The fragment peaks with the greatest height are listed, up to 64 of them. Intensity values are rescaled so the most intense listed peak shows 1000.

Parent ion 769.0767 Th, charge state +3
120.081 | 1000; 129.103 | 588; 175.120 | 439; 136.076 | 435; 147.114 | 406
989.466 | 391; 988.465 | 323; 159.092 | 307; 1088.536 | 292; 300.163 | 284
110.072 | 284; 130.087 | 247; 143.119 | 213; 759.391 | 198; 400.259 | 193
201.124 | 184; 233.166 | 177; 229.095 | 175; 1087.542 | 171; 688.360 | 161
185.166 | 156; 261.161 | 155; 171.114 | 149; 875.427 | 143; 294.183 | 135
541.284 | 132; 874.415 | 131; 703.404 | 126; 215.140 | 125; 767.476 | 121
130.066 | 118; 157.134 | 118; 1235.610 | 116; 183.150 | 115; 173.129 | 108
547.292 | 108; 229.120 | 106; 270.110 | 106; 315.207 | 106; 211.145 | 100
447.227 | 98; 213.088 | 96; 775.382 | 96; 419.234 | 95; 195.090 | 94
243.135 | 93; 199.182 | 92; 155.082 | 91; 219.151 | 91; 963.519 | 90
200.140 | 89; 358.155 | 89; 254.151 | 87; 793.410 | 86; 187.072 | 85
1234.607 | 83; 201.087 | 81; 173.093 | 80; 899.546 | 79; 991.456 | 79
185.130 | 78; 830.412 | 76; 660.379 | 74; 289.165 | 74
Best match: KEFKIDELLEEDLSGLGLEK
How sure: 60%
Next best: something unlisted (40%)
Observed mass: 2304.208 Da
Fragment matches:
120.081 | 1000 F immonium; 129.103 | 588 y1-H2O; 175.120 | 439 unassigned; 136.076 | 435 unassigned; 147.114 | 406 y1
989.466 | 391 unassigned; 988.465 | 323 unassigned; 159.092 | 307 unassigned; 1088.536 | 292 unassigned; 300.163 | 284 unassigned
110.072 | 284 unassigned; 130.087 | 247 y1-NH3; 143.119 | 213 unassigned; 759.391 | 198 unassigned; 400.259 | 193 unassigned
201.124 | 184 unassigned; 233.166 | 177 unassigned; 229.095 | 175 unassigned; 1087.542 | 171 unassigned; 688.360 | 161 unassigned
185.166 | 156 unassigned; 261.161 | 155 unassigned; 171.114 | 149 unassigned; 875.427 | 143 unassigned; 294.183 | 135 unassigned
541.284 | 132 unassigned; 874.415 | 131 unassigned; 703.404 | 126 y7; 215.140 | 125 unassigned; 767.476 | 121 unassigned
130.066 | 118 y2-NH3++; 157.134 | 118 unassigned; 1235.610 | 116 unassigned; 183.150 | 115 unassigned; 173.129 | 108 unassigned
547.292 | 108 unassigned; 229.120 | 106 unassigned; 270.110 | 106 unassigned; 315.207 | 106 unassigned; 211.145 | 100 unassigned
447.227 | 98 unassigned; 213.088 | 96 unassigned; 775.382 | 96 unassigned; 419.234 | 95 unassigned; 195.090 | 94 unassigned
243.135 | 93 unassigned; 199.182 | 92 unassigned; 155.082 | 91 unassigned; 219.151 | 91 unassigned; 963.519 | 90 unassigned
200.140 | 89 unassigned; 358.155 | 89 unassigned; 254.151 | 87 unassigned; 793.410 | 86 b13-NH3++; 187.072 | 85 unassigned
1234.607 | 83 unassigned; 201.087 | 81 unassigned; 173.093 | 80 unassigned; 899.546 | 79 unassigned; 991.456 | 79 unassigned
185.130 | 78 unassigned; 830.412 | 76 y15++; 660.379 | 74 unassigned; 289.165 | 74 unassigned

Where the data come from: The digestion used trypsin. Spectra were acquired by HCD fragmentation.